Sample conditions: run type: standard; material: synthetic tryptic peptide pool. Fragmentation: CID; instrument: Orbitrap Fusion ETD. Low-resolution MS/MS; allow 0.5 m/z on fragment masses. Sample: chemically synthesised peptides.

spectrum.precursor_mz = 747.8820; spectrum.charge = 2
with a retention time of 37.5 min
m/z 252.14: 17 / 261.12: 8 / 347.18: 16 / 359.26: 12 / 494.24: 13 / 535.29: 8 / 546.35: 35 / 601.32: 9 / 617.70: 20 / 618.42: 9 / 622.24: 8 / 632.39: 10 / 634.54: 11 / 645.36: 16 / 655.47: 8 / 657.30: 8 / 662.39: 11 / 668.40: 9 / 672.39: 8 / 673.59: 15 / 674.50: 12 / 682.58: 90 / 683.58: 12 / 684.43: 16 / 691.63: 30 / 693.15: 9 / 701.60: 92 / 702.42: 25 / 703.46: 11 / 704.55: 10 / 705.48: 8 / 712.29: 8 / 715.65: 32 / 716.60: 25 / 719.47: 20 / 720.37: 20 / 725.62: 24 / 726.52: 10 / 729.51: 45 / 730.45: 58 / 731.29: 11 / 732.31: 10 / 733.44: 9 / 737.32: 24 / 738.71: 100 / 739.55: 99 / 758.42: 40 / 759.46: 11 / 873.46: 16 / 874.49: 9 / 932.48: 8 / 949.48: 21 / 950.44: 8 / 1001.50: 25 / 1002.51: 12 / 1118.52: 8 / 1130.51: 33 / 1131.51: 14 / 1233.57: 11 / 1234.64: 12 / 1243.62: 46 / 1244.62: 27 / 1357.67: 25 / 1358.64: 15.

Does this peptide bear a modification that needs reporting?
No, none.

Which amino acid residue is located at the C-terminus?
Residue: leucine or isoleucine (L/I).

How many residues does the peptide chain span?
12 amino acid residues.

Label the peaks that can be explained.
y2 +EL	261.12
y4 +RE	546.35
y5 +V	645.36
y6 +L	758.42
y7 +D	873.46
y8 +Q	1001.50
y9 +E	1130.51
y10 +L	1243.62
y11 +N	1357.67
b2 +HN	252.14
b4 +LE	494.24
b5 +Q	622.24
b6 +D	737.32
b8 +LV	949.48
b10 +RE	1234.64
b11^2+ +E	682.58
b3-H2O	347.18
b8-NH3	932.48
precursor-H2O^2+	738.71
y6 M+1	759.46
y7 M+1	874.49
b8 M+1	950.44
y8 M+1	1002.51
y9 M+1	1131.51
y10 M+1	1244.62
y11 M+1	1358.64

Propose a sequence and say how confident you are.
1. HNLEQDLVREEL (99%)

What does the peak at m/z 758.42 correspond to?
m/z 758.42 is assigned as y6, that is, the last 6 residues (LVREEL), charge 1+.

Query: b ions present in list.
b2, b4, b5, b6, b8, b10 and b11.

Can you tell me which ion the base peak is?
The m/z 738.71 peak is precursor-H2O^2+, meaning the whole peptide after loss of water.

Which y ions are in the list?
y2, y4, y5, y6, y7, y8, y9, y10 and y11.